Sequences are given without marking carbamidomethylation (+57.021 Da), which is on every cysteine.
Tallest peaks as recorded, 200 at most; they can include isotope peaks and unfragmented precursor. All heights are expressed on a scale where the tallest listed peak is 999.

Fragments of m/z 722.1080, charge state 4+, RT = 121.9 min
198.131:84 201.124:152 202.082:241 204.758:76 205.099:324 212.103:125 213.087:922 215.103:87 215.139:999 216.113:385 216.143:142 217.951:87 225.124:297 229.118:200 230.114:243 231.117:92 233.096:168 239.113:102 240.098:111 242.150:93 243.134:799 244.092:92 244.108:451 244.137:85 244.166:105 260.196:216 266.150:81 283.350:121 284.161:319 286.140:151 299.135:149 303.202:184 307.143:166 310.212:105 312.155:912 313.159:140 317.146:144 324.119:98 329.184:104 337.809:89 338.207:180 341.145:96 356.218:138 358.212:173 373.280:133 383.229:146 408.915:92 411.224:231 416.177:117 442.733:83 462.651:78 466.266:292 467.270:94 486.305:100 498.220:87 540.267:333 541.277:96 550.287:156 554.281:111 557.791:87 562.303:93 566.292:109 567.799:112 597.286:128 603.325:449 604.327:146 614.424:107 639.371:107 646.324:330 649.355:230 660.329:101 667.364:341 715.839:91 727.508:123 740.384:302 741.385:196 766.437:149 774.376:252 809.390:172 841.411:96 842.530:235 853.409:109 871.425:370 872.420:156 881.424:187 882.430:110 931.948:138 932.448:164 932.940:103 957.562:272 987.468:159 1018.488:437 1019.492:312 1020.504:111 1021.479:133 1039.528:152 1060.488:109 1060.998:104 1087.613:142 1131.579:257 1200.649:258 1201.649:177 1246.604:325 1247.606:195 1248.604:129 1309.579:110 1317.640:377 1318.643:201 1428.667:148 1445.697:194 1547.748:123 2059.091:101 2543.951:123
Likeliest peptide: ELLPDVVEGATGSATQADIFMHHYGVK (confident, 99%)
Molecular formula: C128H197N33O41S | Monoisotopic mass: 2884.4065 Da | Precursor mass error: -1.3 ppm | Intensity explained: 55% | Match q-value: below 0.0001 | Protein: Spermatogenesis associated 20 (spata20, A0A8C4F973) | Residues: 438-464 | Organism: Dicentrarchus labrax | Precursor neutral mass: 2884.403 Da
Fragment ions:
212.103: int. GAT-H2O
215.139: a2
216.143: a2 iso1
225.124: b2-H2O
230.114: int. GAT
231.117: int. GAT iso1
243.134: b2
244.137: b2 iso1
286.140: int. VEG
303.202: y3
312.155: int. PDV
313.159: int. PDV iso1
317.146: int. ATGS
338.207: b3-H2O
356.218: b3
411.224: int. PDVV
416.177: int. FMH
466.266: y4
467.270: y4 iso1
540.267: int. PDVVE
550.287: b5-H2O
566.292: y9++
597.286: int. PDVVEG
603.325: y5
604.327: y5 iso1
639.371: a6
649.355: b6-H2O
667.364: b6
740.384: y6
741.385: y6 iso1
766.437: b7
809.390: y14++
871.425: y7
872.420: y7 iso1
881.424: y16++
931.948: y17++
932.448: y17++ iso1
987.468: y19-NH3++
1018.488: y8
1019.492: y8 iso1
1020.504: y8 iso2
1060.488: y20++
1060.998: y20++ iso1
1131.579: y9
1246.604: y10
1247.606: y10 iso1
1248.604: y10 iso2
1317.640: y11
1318.643: y11 iso1
1428.667: y12-NH3
1445.697: y12
Another precursor seems to contribute: GWNEDDLQLLIK [z=2] - b2 244.108, y2 260.196, y3 373.280, y5 614.424, y6 727.508, y7 842.530, y8 957.562, y10 1200.649

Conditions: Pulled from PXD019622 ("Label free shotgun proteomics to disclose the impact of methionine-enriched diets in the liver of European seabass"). The sample comes from Dicentrarchus labrax. The sample: material: liver; time: 85 days of feeding. Proteolysis: trypsin. Spectra from Q Exactive.